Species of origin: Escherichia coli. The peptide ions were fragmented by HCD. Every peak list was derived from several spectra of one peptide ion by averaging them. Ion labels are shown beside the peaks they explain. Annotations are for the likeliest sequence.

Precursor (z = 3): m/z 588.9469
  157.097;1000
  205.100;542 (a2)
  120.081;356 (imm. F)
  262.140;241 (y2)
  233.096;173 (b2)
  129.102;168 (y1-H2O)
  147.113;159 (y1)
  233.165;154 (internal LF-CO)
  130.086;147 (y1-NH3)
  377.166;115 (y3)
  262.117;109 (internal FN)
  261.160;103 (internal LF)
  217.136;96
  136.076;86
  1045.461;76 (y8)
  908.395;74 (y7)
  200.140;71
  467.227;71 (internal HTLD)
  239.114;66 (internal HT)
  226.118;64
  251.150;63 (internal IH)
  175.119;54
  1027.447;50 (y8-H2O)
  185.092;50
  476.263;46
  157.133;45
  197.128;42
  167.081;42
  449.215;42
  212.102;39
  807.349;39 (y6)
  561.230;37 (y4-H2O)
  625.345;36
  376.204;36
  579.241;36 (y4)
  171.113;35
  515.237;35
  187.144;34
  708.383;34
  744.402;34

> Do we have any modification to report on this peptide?
Yes, record oxidation on W11.

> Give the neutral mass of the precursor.
1763.819 Da, from (m/z − 1.00728) × 3.

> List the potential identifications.
TMLFNIHTLDW[Oxidation]DDK (99%)

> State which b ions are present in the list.
b2.

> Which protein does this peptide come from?
Glycerol kinase (glpK, P0A6F3), residues 190 to 203.